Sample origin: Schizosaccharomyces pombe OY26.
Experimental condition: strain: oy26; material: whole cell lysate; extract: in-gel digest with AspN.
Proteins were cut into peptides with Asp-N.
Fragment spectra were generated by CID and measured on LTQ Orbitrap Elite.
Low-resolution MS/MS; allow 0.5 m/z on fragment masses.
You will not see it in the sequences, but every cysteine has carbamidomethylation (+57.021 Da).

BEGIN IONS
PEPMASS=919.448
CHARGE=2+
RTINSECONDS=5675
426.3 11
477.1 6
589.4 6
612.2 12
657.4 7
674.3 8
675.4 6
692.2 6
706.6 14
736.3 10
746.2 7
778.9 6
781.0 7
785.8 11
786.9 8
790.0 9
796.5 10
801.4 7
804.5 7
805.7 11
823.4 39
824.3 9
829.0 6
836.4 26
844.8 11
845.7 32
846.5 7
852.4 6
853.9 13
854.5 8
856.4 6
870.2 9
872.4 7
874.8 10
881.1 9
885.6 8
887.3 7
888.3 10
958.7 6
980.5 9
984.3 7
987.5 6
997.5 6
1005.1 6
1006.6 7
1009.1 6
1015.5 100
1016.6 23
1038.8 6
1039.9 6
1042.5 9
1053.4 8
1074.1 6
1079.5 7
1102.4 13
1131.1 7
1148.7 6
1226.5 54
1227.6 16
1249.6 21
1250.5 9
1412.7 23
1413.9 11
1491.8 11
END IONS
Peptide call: DALRNGGTMVSFGNASGAI, probability 90%
Chemical formula: C76H124N24O27S
Theoretical neutral mass: 1836.8788 Da
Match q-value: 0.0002
Protein: Probable quinone oxidoreductase (zta1, O74489)
Measured neutral mass: 1836.881 Da
Order taken from the database: D1-T8, M9-V10, G13-A15, G17-A18
Assigned peaks: 1015.5 (b10), 823.4 (y9), 1016.6 (b10 M+1), 1249.6 (b12), 853.9 (b18^2), 1102.4 (b11), 1491.8 (b15), 736.3 (y8), 1250.5 (b12 M+1), 790.0 (b16^2), 824.3 (y9 M+1), 1053.4 (y11), 987.5 (a10), 589.4 (y7), 997.5 (b10-H2O)